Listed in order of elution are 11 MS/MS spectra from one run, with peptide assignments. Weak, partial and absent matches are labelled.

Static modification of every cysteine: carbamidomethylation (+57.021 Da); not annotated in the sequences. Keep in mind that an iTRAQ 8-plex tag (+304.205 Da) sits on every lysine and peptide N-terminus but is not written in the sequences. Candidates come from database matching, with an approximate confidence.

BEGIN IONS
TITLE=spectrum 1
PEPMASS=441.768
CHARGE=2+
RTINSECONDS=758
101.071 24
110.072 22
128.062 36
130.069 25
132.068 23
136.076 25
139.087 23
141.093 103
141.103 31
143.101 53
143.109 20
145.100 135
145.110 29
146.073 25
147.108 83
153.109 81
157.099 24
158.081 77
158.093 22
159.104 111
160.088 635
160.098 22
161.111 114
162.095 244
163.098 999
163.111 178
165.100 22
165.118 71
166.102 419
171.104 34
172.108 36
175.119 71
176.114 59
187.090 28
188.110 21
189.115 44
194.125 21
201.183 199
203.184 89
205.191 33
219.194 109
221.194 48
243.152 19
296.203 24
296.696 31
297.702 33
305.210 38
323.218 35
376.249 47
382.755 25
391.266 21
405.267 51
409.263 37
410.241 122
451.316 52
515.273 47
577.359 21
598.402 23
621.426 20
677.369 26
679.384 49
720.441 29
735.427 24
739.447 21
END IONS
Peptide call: unidentified
Precursor neutral mass: 881.521 Da

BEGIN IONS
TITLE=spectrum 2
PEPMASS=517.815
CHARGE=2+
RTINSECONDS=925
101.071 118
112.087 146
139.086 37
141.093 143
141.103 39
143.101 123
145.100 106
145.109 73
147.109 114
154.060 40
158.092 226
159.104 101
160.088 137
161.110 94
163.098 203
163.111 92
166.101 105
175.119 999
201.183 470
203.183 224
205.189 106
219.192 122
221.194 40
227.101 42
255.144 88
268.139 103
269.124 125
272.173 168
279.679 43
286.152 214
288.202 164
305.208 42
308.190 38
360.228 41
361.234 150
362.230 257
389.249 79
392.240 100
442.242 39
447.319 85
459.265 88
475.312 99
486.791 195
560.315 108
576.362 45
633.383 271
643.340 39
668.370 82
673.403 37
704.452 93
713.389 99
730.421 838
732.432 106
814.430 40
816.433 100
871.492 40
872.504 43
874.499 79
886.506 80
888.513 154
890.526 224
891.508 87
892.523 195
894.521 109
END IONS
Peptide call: GLTGVQR
Posterior probability: 60%
Alternatives: something else (40%)
Precursor neutral mass: 1033.615 Da
Ions assigned:
- imm(Q), 101.071
- imm(R-NH3), 112.087
- y1-NH3, 158.092
- y1, 175.119
- y2-NH3, 286.152
- b1, 362.230
- y4-NH3, 442.242
- a2, 447.319
- y4, 459.265
- b2, 475.312
- y5, 560.315
- b3, 576.362
- b4, 633.383
- y6, 673.403

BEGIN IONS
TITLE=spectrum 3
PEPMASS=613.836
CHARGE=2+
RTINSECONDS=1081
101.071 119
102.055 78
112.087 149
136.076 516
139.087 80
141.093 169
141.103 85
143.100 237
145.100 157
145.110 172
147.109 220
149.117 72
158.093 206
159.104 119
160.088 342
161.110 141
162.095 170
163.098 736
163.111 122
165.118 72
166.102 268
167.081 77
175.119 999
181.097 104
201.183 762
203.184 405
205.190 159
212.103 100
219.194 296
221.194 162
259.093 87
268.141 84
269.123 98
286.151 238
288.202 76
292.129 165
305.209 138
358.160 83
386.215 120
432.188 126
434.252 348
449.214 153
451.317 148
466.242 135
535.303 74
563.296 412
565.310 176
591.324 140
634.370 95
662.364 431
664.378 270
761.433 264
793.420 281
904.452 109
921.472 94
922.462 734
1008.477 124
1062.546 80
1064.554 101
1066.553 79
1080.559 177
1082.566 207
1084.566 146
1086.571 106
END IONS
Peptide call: EEVVYQR
Posterior probability: 70%
Alternatives: something else (30%)
Precursor neutral mass: 1225.657 Da
Ions assigned:
- imm(Q), 101.071
- imm(E), 102.055
- imm(R-NH3), 112.087
- imm(Y), 136.076
- y1-NH3, 158.093
- y1, 175.119
- y2-NH3, 286.151
- b1, 434.252
- y3-NH3, 449.214
- y3, 466.242
- a2, 535.303
- b2, 563.296
- y4, 565.310
- a3, 634.370
- b3, 662.364
- y5, 664.378
- b4, 761.433
- y6, 793.420

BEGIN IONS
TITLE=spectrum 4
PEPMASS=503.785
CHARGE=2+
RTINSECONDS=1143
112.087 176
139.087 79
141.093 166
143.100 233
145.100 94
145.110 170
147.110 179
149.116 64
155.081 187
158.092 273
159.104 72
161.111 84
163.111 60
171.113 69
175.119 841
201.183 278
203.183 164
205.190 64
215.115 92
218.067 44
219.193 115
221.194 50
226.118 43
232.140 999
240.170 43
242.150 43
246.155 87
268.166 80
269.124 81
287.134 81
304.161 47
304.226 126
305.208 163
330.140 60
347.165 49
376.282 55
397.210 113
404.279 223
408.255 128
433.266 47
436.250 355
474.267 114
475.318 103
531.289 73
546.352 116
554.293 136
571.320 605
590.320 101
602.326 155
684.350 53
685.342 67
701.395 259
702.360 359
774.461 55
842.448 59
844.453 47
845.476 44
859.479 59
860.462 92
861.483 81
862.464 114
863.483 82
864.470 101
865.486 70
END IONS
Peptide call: unknown
Precursor neutral mass: 1005.555 Da

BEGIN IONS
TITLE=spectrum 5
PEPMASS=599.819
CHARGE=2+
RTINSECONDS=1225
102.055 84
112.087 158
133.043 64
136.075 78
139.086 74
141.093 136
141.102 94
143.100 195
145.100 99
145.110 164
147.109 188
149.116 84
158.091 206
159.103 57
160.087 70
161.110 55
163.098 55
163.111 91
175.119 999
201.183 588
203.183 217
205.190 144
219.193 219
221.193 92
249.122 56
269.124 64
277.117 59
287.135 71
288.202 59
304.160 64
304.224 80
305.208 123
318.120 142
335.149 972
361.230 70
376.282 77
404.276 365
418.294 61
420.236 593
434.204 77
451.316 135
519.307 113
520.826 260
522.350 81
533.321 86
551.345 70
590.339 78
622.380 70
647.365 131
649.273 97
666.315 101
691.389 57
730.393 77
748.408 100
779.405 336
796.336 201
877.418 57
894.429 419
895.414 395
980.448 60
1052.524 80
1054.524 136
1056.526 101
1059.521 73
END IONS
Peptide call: DINTFER
Posterior probability: 85%
Alternatives: something else (15%)
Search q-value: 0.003; Protein's organism: Microcystis aeruginosa; Precursor neutral mass: 1197.623 Da
Ions assigned:
- imm(E), 102.055
- imm(R-NH3), 112.087
- y1-NH3, 158.091
- y1, 175.119
- y2-NH3, 287.135
- y2, 304.160
- b1, 420.236
- y3-NH3, 434.204
- b2, 533.321
- b3, 647.365
- y5, 666.315
- b4-H2O, 730.393
- b4, 748.408
- y6, 779.405

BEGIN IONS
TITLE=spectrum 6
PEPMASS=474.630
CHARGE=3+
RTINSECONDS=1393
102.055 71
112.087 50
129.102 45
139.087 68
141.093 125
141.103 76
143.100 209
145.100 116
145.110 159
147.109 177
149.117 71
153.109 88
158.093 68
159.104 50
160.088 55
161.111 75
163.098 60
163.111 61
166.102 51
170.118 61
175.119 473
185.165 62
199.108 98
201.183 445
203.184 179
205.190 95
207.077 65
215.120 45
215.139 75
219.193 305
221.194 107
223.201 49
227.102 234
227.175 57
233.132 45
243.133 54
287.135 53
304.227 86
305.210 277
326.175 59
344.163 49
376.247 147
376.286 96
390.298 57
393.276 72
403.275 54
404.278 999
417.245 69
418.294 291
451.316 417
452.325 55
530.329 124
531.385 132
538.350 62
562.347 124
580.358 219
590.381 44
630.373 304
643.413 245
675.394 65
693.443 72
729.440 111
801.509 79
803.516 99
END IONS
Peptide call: VPEVIEK
Posterior probability: 80%
Alternatives: something else (20%)
Precursor neutral mass: 1420.868 Da
Ions assigned:
- imm(E), 102.055
- tag ion, 305.210
- a1, 376.286
- b1, 404.278
- y1, 451.316
- y2-H2O, 562.347
- y2, 580.358
- b3, 630.373
- y3, 693.443
- b4, 729.440

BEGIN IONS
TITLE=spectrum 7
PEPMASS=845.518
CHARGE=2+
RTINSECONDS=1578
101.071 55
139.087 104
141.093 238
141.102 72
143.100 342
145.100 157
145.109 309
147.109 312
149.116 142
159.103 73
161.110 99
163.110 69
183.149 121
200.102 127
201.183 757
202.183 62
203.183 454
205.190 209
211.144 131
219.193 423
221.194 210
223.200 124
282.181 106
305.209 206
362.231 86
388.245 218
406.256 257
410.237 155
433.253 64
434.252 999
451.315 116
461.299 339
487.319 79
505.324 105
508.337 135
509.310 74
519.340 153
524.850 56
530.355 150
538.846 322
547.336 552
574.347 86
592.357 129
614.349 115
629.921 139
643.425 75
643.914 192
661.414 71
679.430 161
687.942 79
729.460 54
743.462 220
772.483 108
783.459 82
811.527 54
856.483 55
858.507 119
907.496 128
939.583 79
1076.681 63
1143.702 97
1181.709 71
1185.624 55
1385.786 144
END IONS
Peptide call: ELPKPLAQVS
Posterior probability: 75%
Alternatives: something else (25%)
Precursor neutral mass: 1689.021 Da
Ions assigned:
- imm(Q), 101.071
- int(PLA), 282.181
- tag ion, 305.209
- a1, 406.256
- int(PLAQ), 410.237
- b1, 434.252
- a2, 519.340
- b2, 547.336
- y6, 614.349
- b6++, 643.914
- b7++, 679.430
- b8++, 743.462
- int(PKPLA), 811.527
- int(PKPLAQ), 939.583
- b4, 1076.681
- y8, 1143.702

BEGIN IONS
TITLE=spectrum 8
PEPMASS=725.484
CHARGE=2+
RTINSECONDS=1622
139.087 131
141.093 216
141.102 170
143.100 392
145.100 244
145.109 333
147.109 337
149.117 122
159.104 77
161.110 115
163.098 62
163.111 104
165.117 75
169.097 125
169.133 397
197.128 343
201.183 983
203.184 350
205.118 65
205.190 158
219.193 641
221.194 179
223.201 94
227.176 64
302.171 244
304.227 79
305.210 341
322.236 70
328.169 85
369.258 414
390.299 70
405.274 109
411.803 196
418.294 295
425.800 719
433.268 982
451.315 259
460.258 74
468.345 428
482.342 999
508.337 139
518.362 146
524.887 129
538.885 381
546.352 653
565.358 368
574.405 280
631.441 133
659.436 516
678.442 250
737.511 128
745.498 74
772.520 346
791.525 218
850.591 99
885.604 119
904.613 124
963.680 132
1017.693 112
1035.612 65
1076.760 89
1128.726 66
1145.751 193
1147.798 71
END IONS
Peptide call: QLIIIGGK
Posterior probability: 98%
Alternatives: n/a
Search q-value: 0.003; Protein's organism: Microcystis aeruginosa; Precursor neutral mass: 1448.953 Da
Ions assigned:
- tag ion, 305.210
- a1, 405.274
- b1, 433.268
- y1, 451.315
- y2, 508.337
- a2, 518.362
- b2, 546.352
- y3, 565.358
- a3, 631.441
- b3, 659.436
- y4, 678.442
- b4, 772.520
- y5, 791.525
- b5, 885.604
- y6, 904.613
- y7, 1017.693

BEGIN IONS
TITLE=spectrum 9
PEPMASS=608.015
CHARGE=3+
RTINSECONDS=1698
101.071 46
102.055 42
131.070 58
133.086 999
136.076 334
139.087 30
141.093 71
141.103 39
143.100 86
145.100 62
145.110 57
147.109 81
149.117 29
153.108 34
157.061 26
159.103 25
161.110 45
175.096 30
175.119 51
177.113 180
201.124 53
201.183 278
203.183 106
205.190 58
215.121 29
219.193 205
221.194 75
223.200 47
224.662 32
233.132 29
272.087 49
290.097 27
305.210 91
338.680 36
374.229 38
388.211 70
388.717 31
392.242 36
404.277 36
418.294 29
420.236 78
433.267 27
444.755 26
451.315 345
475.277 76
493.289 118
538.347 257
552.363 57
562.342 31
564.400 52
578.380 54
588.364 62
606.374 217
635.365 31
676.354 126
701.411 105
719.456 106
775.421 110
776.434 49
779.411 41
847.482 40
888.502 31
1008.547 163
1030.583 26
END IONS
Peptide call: STILSSDLYSK
Posterior probability: 98%
Alternatives: n/a
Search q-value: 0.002; Protein's organism: Microcystis aeruginosa; Precursor neutral mass: 1821.023 Da
Ions assigned:
- imm(Y), 136.076
- int(SSD-H2O), 272.087
- int(SSD), 290.097
- tag ion, 305.210
- b1, 392.242
- y1, 451.315
- b2-H2O, 475.277
- b2, 493.289
- y2, 538.347
- a3, 578.380
- b3-H2O, 588.364
- b3, 606.374
- y3, 701.411
- b4, 719.456
- b7, 1008.547

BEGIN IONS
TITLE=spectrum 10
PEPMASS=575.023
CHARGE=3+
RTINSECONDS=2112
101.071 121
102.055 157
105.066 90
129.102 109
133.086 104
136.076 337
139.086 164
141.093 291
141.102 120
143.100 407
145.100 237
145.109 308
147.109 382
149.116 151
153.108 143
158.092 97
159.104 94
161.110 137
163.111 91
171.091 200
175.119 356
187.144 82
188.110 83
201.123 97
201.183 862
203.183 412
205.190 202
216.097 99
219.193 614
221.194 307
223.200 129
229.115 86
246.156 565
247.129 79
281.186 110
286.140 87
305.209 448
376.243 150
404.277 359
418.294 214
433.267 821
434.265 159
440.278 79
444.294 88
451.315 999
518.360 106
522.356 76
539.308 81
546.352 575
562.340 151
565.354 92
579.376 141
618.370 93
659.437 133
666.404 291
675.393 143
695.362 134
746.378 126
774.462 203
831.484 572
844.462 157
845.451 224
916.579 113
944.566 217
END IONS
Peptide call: QIIDGLLSQK
Posterior probability: 99%
Alternatives: n/a
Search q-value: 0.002; Protein's organism: Microcystis aeruginosa; Precursor neutral mass: 1722.047 Da
Ions assigned:
- imm(Q), 101.071
- int(IDG), 286.140
- tag ion, 305.209
- b1, 433.267
- y1, 451.315
- a2, 518.360
- b2, 546.352
- y2, 579.376
- b3, 659.437
- y3, 666.404
- b4, 774.462
- b5, 831.484
- b6, 944.566

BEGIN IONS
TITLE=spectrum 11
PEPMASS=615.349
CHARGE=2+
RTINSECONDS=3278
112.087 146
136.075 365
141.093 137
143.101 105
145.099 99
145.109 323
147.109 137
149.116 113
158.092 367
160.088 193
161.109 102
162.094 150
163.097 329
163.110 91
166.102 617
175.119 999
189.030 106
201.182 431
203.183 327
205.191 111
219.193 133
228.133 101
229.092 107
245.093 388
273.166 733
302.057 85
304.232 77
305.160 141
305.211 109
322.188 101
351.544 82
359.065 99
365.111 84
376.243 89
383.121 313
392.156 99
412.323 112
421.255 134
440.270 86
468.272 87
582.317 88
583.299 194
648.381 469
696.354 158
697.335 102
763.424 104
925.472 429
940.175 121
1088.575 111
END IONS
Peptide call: YNNIVFR
Posterior probability: 70%
Alternatives: something else (30%)
Precursor neutral mass: 1228.683 Da
Ions assigned:
- imm(R-NH3), 112.087
- imm(Y), 136.075
- y1-NH3, 158.092
- y1, 175.119
- y2-NH3, 305.160
- tag ion, 305.211
- y2, 322.188
- y3, 421.255
- b1, 468.272
- b2, 582.317
- y5, 648.381
- b3, 696.354

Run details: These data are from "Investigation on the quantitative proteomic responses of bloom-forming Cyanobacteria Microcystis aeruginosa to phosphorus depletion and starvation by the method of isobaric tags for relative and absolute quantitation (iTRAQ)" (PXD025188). The sample was obtained from Microcystis aeruginosa. Experimental condition: strain: FACHB-905; material: cells; medium: BG-11 with varied phosphorus; time: 7 days; mixed conditions: phosphorus 5.4 mg/L (2 replicates), 0.054 mg/L (3 replicates), 0 mg/L (3 replicates); fraction: SCX fraction 6. Protein digestion was performed with trypsin. The instrument in this experiment was Q Exactive HF; ions were fragmented by HCD.